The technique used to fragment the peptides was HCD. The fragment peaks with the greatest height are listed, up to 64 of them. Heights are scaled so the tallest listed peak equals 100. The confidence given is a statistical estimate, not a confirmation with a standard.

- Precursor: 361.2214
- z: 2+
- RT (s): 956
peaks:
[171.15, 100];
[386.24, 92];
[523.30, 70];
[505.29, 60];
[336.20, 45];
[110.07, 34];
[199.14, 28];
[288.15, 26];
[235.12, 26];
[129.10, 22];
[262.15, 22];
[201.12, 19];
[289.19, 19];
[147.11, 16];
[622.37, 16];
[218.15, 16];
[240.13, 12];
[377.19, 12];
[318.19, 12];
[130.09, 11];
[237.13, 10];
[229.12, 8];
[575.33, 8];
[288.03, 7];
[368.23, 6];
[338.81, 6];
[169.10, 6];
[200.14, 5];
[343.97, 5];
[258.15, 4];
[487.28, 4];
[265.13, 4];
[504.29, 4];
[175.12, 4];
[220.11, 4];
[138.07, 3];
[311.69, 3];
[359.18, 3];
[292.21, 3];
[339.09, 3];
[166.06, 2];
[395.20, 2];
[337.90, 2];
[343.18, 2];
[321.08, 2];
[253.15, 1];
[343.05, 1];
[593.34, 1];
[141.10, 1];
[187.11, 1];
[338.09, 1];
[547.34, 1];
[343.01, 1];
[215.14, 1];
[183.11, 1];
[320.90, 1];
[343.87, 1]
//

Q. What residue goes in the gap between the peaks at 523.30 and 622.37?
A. The gap is 99.07, which matches valine (V), residue mass 99.07.

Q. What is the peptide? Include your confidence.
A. VVHPAAK
Posterior probability: 99%

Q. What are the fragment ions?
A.
| m/z | ion |
|---|---|
| 110.07 | immonium H |
| 129.10 | y1-H2O |
| 130.09 | y1-NH3 |
| 141.10 | PA-CO internal |
| 147.11 | y1 |
| 169.10 | PA internal |
| 171.15 | a2 |
| 199.14 | b2 |
| 200.14 | y2-H2O |
| 201.12 | y2-NH3 |
| 218.15 | y2 |
| 235.12 | HP internal |
| 237.13 | VH internal |
| 240.13 | PAA internal |
| 262.15 | y5²⁺ |
| 289.19 | y3 |
| 311.69 | y6²⁺ |
| 318.19 | b3-H2O |
| 336.20 | b3 |
| 368.23 | y4-H2O |
| 377.19 | HPAA internal |
| 386.24 | y4 |
| 504.29 | b5 |
| 523.30 | y5 |
| 547.34 | a6 |
| 575.33 | b6 |
| 622.37 | y6 |

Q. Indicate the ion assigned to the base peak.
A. Ion: a2. m/z: 171.15. Corresponds to the first 2 residues (VV), charge 1+, minus CO.

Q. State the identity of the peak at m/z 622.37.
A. m/z: 622.37 | Ion: y6 | Description: the last 6 residues (VHPAAK), charge 1+